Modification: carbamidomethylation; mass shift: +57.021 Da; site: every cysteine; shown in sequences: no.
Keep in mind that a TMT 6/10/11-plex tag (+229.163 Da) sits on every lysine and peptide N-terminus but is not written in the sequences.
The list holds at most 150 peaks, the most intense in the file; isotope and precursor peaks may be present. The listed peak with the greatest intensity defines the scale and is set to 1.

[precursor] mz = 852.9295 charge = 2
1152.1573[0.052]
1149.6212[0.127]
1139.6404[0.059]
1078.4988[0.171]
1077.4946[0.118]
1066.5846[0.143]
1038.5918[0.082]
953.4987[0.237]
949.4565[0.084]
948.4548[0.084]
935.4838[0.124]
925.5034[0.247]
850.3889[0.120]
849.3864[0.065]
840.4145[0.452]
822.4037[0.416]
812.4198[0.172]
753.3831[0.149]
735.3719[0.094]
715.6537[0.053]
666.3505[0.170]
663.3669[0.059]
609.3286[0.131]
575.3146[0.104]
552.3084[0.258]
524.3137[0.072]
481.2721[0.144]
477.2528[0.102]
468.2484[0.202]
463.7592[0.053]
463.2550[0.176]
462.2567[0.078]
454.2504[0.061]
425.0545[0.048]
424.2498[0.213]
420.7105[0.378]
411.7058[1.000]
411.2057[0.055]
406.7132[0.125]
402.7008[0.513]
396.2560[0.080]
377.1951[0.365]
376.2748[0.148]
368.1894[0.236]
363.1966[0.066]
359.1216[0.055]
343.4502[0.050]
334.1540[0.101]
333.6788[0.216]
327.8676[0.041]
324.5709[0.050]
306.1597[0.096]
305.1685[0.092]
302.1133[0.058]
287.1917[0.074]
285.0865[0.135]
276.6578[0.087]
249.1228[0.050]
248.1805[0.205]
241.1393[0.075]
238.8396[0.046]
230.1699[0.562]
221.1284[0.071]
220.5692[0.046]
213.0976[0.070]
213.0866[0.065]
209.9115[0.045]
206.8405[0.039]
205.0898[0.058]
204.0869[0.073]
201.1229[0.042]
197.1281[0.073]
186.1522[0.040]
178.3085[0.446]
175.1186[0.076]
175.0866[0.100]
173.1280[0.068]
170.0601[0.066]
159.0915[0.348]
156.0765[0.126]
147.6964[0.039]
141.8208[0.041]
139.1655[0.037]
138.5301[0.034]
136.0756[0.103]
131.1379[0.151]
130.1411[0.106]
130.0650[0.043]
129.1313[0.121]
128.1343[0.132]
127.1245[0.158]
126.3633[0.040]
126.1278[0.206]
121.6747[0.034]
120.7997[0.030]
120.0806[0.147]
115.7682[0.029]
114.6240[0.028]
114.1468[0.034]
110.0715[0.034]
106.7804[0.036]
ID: GHGAGGSSILTFWDA, probability 0.99
Modifications: only the fixed ones; Molecular formula: C74[13C]4H114N19[15N]O23; Calculated monoisotopic mass: 1703.8470 Da; Precursor error: -1.5 ppm; Matched intensity: 62%; Order taken from the database: T11-A15
Peaks accounted for:
287.1917  b1
424.2498  b2
481.2721  b3
552.3084  b4
609.3286  b5
666.3505  b6
753.3831  b7
377.1951  b7++
840.4145  b8
420.7105  b8++
953.4987  b9
477.2528  b9++
1066.5846  b10
735.3719  b7-H2O
368.1894  b7-H2O++
822.4037  b8-H2O
411.7058  b8-H2O++
935.4838  b9-H2O
468.2484  b9-H2O++
1149.6212  b11-H2O
575.3146  b11-H2O++
396.2560  a2
524.3137  a4
812.4198  a8
925.5034  a9
1038.5918  a10
173.1280  internal-SI-CO
201.1229  internal-SI
221.1284  internal-TF-CO
249.1228  internal-TF
302.1133  internal-WD
306.1597  internal-FW-CO
334.1540  internal-FW
110.0715  Imm-H
120.0806  Imm-F
159.0915  Imm-W
230.1699  cleaved tag
126.1278  tag reporter
127.1245  tag reporter
128.1343  tag reporter
129.1313  tag reporter
130.1411  tag reporter
131.1379  tag reporter

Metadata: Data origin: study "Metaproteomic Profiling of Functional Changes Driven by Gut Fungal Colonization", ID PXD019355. This one is from Mus musculus. Jejunal tissue lysed by bead-beating, trypsin digested, TMT 6-plex labelled, C18 nanoLC 120 min gradient, Orbitrap Fusion Lumos with MS2 and MS3 (SPS) acquisition. Recorded for this sample: material: jejunal tissue. Digestion: trypsin. The spectra come from Orbitrap Fusion Lumos, and fragmentation was by HCD.